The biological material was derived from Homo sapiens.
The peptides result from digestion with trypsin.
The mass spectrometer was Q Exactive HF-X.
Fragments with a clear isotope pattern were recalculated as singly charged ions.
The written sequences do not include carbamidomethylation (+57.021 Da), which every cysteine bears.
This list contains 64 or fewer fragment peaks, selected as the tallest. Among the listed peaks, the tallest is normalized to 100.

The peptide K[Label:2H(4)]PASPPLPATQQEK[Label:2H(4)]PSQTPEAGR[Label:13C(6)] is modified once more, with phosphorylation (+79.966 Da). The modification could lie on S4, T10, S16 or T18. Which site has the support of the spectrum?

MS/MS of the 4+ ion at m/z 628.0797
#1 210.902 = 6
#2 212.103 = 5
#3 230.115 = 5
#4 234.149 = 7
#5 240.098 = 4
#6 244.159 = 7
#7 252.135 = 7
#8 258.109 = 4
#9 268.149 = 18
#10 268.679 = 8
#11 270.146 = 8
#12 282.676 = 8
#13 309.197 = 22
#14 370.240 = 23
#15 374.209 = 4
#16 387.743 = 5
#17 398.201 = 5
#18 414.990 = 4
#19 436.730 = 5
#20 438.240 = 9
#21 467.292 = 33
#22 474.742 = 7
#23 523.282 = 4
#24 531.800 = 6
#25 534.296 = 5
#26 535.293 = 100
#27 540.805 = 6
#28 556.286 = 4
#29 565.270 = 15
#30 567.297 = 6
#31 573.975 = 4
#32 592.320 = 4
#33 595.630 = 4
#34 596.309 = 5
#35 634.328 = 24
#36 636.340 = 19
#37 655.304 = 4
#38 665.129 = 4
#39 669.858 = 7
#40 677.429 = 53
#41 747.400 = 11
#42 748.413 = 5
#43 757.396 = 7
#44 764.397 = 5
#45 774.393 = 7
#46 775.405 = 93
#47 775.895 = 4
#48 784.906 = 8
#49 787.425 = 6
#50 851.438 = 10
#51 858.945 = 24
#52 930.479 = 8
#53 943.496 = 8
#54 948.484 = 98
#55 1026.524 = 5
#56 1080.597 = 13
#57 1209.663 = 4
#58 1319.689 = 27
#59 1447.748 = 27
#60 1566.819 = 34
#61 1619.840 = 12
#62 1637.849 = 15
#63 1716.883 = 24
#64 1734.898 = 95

What is seen for b7 at 775.405, y14 at 1566.819 and y16 at 1734.898 fits S4 and does not fit T10. The assignment to S4 agrees with b7 at 775.405, y9 at 948.484 and y16 at 1734.898, while the assignment to S16 does not. What is seen for b7 at 775.405, y9 at 948.484 and y16 at 1734.898 fits S4 and does not fit T18. Site = S4; peptide = K[Label:2H(4)]PAS[Phospho]PPLPATQQEK[Label:2H(4)]PSQTPEAGR[Label:13C(6)].

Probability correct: 0.99
Peak annotations: internal TQ-H2O at 212.103; internal TQ at 230.115; b5-H3PO4 2+ at 234.149; internal QE-H2O at 240.098; internal PAT-H2O at 252.135; internal QE at 258.109; y5 2+ at 268.149; internal PAT at 270.146; b6-H3PO4 2+ at 282.676; y3 at 309.197; b4-H3PO4 at 370.240; b8-H3PO4 2+ at 387.743; internal PATQ at 398.201; b8 2+ at 436.730; y4 at 438.240; b5-H3PO4 at 467.292; y9 2+ at 474.742; y10-H2O 2+ at 531.800; y5 at 535.293; y10 2+ at 540.805; b5 at 565.270; y6 at 636.340; internal PATQQE at 655.304; b7-H3PO4 at 677.429; b7-H2O at 757.396; y7 at 764.397; b7 at 775.405; y8 at 851.438; y16-H2O 2+ at 858.945; y9-H2O at 930.479; b9 at 943.496; y9 at 948.484; b10-H2O at 1026.524; y10 at 1080.597; y12-H2O at 1319.689; y13-H2O at 1447.748; y14 at 1566.819; y15-H2O at 1619.840; y15 at 1637.849; y16-H2O at 1716.883; y16 at 1734.898